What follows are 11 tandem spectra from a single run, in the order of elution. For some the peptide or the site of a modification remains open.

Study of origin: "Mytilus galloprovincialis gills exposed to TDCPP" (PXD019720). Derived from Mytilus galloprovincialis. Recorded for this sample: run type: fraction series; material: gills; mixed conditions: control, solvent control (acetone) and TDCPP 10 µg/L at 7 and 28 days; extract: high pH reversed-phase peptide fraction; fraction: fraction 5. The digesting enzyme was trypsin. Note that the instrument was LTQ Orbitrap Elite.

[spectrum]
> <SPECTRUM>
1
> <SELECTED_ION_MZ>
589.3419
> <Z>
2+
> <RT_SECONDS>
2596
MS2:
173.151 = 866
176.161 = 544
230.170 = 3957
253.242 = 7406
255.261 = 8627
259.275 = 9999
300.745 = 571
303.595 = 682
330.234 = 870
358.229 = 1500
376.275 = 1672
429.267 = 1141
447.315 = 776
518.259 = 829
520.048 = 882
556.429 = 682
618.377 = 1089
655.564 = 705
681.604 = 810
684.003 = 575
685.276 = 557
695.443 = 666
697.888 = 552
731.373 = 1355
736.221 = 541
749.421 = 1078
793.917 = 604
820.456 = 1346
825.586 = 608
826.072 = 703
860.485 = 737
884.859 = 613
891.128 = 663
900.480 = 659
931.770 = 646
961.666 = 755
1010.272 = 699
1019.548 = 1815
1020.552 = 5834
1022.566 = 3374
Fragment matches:
376.275 y1 +K(+229.16)
447.315 y2 +A
618.377 y4 +GN
749.421 y5 +M
820.456 y6 +A
358.229 b1 +(+229.16)-Q
429.267 b2 +A
731.373 b5 +MGN
330.234 a1
230.170 whole tag
Peptide candidates:
  (+229.16)-QAMGNAK(+229.16) (0.99)
Matched intensity: 22%

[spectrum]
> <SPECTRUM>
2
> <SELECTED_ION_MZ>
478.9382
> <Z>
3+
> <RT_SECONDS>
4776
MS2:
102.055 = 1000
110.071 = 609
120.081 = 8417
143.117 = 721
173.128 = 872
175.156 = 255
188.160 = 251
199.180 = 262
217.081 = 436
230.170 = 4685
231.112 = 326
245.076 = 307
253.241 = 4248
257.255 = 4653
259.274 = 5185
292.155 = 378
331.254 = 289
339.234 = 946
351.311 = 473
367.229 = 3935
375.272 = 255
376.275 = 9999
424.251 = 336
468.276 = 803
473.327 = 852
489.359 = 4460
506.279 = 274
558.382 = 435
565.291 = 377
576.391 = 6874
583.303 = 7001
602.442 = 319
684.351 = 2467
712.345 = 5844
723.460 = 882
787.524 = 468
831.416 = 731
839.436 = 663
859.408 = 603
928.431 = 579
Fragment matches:
376.275 y1 +K(+229.16)
489.359 y2 +I
576.391 y3 +S
723.460 y4 +F
367.229 b1 +(+229.16)-H
468.276 b2 +T
583.303 b3 +D
292.155 b3^2
712.345 b4 +E
859.408 b5 +F
558.382 y3-H2O
565.291 b3-H2O
928.431 b6-H2O
339.234 a1
684.351 a4
831.416 a5
217.081 internal TD
245.076 internal DE
102.055 immonium E
110.071 immonium H
120.081 immonium F
230.170 whole tag
Peptide candidates:
  (+229.16)-HTDEFSIK(+229.16) (0.99)
Matched intensity: 75%

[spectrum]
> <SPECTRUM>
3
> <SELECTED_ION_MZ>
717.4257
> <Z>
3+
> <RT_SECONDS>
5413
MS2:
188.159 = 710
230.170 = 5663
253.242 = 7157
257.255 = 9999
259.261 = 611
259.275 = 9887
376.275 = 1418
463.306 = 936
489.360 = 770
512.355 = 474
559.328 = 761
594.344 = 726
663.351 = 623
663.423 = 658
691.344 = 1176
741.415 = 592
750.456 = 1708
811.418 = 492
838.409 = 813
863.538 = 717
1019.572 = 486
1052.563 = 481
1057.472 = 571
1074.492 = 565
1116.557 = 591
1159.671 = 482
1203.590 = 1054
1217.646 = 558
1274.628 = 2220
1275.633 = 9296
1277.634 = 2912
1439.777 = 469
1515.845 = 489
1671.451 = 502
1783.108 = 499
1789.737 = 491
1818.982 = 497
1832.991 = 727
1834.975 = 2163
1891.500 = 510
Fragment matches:
376.275 y1 +K(+229.16)
489.360 y2 +L
663.423 y4 +SS
750.456 y5 +S
863.538 y6 +L
559.328 b3 +(+229.16)-ETV
1159.671 b6 +K(+229.16)NE
1217.646 y9-NH3
230.170 whole tag
Peptide candidates:
  (+229.16)-ETVK(+229.16)NEQLSSSLK(+229.16) (0.90)
Matched intensity: 18%
Further peaks fit a co-eluting peptide: (+229.16)-SGTSEFMSK(+229.16), charge 2, m/z 716.38; its peaks: y2 463.306, y3 594.344, b5 691.344, y4 741.415, b6 838.409

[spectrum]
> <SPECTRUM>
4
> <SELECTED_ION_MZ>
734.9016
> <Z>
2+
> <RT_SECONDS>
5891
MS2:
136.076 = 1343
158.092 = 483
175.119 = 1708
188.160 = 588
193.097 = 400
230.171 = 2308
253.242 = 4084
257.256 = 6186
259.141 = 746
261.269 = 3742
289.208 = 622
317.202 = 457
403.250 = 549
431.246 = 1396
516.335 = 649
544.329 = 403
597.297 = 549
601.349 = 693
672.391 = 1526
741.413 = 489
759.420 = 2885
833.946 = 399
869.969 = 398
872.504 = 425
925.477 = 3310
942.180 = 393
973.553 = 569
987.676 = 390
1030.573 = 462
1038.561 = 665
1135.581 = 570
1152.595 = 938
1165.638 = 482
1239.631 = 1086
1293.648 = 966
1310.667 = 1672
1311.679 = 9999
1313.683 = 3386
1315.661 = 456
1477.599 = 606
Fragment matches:
175.119 y1 +R
597.297 y5
925.477 y9
1038.561 y10 +I
1152.595 y11 +N
317.202 b1 +(+229.16)-S
431.246 b2 +N
544.329 b3 +I
601.349 b4 +G
672.391 b5 +A
759.420 b6 +S
872.504 b7 +I
973.553 b8 +T
1030.573 b9 +G
158.092 y1-NH3
259.141 y2-NH3
1135.581 y11-NH3
741.413 b6-H2O
289.208 a1
403.250 a2
516.335 a3
136.076 immonium Y
230.171 whole tag
Peptide candidates:
  (+229.16)-SNIGASITGYTR (0.99)
Matched intensity: 40%

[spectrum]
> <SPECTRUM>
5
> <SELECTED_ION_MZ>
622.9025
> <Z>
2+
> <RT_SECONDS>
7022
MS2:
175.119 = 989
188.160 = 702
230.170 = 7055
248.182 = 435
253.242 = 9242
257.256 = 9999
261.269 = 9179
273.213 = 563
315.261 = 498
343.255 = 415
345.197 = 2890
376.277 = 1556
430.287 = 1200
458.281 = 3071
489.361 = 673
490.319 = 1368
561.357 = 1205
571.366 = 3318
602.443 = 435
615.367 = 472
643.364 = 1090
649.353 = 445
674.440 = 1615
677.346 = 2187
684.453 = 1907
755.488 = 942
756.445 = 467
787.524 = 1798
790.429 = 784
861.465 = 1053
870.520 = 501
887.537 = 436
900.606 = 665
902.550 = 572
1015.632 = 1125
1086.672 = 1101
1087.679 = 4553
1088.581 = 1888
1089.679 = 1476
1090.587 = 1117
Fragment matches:
376.277 y1 +K(+229.16)
490.319 y2 +N
561.357 y3 +A
674.440 y4 +L
787.524 y5 +L
900.606 y6 +I
345.197 b1 +(+229.16)-D
458.281 b2 +I
571.366 b3 +L
684.453 b4 +L
755.488 b5 +A
430.287 a2
230.170 whole tag
Peptide candidates:
  (+229.16)-DILLANK(+229.16) (0.99)
Matched intensity: 35%

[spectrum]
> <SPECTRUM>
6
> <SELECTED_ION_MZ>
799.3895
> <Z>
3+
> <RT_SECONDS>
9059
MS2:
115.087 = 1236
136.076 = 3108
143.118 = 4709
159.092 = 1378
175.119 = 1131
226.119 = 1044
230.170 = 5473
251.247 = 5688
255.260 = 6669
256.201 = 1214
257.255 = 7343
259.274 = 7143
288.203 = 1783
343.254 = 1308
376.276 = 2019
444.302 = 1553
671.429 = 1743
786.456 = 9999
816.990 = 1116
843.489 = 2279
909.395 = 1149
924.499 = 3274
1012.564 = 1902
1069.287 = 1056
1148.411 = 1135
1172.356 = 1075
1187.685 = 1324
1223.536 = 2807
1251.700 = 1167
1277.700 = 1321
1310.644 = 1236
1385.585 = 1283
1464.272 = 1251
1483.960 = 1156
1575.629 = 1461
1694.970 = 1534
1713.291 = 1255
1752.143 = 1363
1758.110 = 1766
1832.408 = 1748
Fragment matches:
175.119 y1 +R
909.395 y6
1385.585 y10
343.254 b1 +(+229.16)-L
444.302 b2 +T
671.429 b4 +IN
786.456 b5 +D
136.076 immonium Y
230.170 whole tag
Peptide candidates:
  (+229.16)-LTINDPQYANQC(+57.02)YYFTR (0.90)
Matched intensity: 27%

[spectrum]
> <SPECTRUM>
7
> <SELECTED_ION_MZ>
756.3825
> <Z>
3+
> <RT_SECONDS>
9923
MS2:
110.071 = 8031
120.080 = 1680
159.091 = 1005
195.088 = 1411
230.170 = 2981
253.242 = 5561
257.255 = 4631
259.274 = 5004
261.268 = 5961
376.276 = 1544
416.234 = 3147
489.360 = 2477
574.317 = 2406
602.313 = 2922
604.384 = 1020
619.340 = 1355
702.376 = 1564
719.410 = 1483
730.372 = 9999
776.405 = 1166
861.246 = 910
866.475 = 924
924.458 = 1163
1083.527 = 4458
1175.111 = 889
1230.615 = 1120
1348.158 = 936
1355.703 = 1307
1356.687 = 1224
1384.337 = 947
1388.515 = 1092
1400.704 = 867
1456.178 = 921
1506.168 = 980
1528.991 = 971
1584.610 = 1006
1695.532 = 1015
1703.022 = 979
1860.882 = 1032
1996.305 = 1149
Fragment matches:
376.276 y1 +K(+229.16)
489.360 y2 +L
604.384 y3 +D
719.410 y4 +D
866.475 y5 +F
1083.527 y7 +GC(+57.02)
1230.615 y8 +F
1400.704 y10 +GL
416.234 b2 +(+229.16)-GE
602.313 b3 +W
730.372 b4 +Q
924.458 b6 +HG
702.376 y4-NH3
574.317 a3
195.088 internal HG
110.071 immonium H
120.080 immonium F
159.091 immonium W
230.170 whole tag
Peptide candidates:
  (+229.16)-GEWQHGLFGC(+57.02)FDDLK(+229.16) (0.50)
  (+229.16)-GEWQHGLFGC(+57.02)FDDIK(+229.16) (0.50)

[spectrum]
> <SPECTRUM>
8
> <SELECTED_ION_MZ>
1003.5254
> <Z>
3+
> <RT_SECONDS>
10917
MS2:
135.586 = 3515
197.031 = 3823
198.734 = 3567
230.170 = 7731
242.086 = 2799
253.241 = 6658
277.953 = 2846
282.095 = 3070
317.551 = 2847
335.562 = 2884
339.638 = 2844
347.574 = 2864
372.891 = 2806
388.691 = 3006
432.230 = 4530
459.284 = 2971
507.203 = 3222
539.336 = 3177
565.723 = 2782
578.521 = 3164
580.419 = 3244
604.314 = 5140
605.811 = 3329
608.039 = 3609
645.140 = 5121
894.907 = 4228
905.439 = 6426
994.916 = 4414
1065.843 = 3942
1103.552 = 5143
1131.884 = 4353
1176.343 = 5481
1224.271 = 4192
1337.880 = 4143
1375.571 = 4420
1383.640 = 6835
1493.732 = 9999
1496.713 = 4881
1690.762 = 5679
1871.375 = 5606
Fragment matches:
539.336 y2 +YK(+229.16)
432.230 b2 +(+229.16)-SD
604.314 b4 +AT
905.439 b7 +SVD
1383.640 b11
1496.713 b12 +L
230.170 whole tag
Peptide candidates:
  (+229.16)-SDATSVDSYIDLPAREPFYLYK(+229.16) (0.90)
Matched intensity: 23%

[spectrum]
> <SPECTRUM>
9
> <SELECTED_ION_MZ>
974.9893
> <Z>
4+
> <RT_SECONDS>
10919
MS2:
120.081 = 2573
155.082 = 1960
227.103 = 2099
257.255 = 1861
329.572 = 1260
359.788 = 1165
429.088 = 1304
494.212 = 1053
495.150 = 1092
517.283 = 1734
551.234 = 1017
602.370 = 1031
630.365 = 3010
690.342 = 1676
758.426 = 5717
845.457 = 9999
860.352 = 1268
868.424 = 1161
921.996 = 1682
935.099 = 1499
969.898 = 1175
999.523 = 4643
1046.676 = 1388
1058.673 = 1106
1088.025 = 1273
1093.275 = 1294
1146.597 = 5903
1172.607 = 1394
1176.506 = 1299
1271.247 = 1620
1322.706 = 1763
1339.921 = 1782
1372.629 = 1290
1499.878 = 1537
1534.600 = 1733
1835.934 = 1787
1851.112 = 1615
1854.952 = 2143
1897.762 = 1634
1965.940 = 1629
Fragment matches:
690.342 y6
517.283 b3 +(+229.16)-EGT
630.365 b4 +I
758.426 b5 +Q
845.457 b6 +S
999.523 b8 +PG
1146.597 b9 +F
602.370 a4
155.082 internal PG
227.103 internal PE
120.081 immonium F
Peptide candidates:
  (+229.16)-EGTIQSPGFIVDSYPENVVC(+57.02)TWTIQRPTSETR (0.60)

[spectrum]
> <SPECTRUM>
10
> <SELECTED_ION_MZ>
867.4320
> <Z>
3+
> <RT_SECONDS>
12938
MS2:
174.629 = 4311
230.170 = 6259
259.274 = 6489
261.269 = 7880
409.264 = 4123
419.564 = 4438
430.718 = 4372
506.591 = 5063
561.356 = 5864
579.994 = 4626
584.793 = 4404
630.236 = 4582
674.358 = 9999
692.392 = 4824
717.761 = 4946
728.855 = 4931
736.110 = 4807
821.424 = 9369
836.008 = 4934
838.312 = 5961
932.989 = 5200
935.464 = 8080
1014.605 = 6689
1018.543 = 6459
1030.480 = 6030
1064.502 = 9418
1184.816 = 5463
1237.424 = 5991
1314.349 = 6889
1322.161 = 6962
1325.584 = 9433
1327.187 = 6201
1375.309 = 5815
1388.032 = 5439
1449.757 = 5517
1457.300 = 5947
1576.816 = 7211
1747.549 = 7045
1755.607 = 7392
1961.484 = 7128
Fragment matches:
561.356 y3 +ANK(+229.16)
692.392 y4 +M
674.358 b4
821.424 b5 +F
935.464 b6 +N
1064.502 b7 +E
1325.584 b9 +TC(+57.02)
230.170 whole tag
Peptide candidates:
  (+229.16)-TIDDFNETC(+57.02)PLLEMMANK(+229.16) (0.90)
Matched intensity: 26%

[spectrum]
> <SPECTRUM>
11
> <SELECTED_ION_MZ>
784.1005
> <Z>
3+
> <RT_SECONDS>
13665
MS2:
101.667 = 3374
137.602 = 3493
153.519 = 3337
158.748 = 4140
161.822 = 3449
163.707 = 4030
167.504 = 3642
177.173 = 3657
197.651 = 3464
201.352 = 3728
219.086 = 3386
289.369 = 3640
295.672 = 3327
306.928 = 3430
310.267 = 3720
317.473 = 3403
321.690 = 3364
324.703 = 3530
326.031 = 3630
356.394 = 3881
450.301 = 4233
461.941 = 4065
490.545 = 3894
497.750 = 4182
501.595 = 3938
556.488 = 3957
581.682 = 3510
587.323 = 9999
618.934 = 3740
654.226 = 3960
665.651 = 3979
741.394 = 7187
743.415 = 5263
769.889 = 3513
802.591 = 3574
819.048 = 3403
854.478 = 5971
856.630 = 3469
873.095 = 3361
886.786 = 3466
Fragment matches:
743.415 y6
587.323 b3 +(+229.16)-ELD
741.394 b5 +PG
854.478 b6 +L
Peptide candidates:
  (+229.16)-ELDPGLEEPIATLIWATPR (0.60)